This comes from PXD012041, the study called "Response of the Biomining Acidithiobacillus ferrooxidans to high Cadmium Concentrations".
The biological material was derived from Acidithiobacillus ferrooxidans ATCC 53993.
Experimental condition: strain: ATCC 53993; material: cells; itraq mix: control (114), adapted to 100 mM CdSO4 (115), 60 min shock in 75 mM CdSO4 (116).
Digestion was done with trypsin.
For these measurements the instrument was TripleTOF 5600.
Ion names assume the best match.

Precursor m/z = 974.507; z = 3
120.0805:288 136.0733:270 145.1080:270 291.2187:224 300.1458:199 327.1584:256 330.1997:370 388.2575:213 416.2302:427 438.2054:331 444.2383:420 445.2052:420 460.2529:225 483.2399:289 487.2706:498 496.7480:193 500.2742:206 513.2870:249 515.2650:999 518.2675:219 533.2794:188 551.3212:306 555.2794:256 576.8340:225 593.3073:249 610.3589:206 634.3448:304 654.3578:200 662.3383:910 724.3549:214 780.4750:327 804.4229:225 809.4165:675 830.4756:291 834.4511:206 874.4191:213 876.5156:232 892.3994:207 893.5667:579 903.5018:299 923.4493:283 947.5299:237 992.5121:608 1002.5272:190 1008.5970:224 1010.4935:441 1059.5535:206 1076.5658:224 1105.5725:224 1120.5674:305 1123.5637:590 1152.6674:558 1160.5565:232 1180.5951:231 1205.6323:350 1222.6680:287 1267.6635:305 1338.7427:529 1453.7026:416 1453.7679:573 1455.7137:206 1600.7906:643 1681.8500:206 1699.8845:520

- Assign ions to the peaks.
  y(1) +K[iTRAQ4plex]: 291.2187
y(5): 780.4750
y(6) +L: 893.5667
y(7) +D: 1008.5970
y(9) +GS: 1152.6674
y(9)^2: 576.8340
y(10) +D: 1267.6635
y(10)^2: 634.3448
y(12) +DA: 1453.7679
y(13) +F: 1600.7906
y(14) +V: 1699.8845
b(3) +[iTRAQ4plex]-ANN: 444.2383
b(4) +A: 515.2650
b(5) +F: 662.3383
b(6) +F: 809.4165
b(7) +N: 923.4493
b(8) +S: 1010.4935
b(9) +L: 1123.5637
y(14)-H2O: 1681.8500
y(16)-H2O^2: 947.5299
b(9)-H2O: 1105.5725
a(3): 416.2302
F immonium: 120.0805
Y immonium: 136.0733
intact tag: 145.1080

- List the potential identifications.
  [iTRAQ4plex]-ANNAFFNSLVVFDADGSDLGLYRK[iTRAQ4plex], confident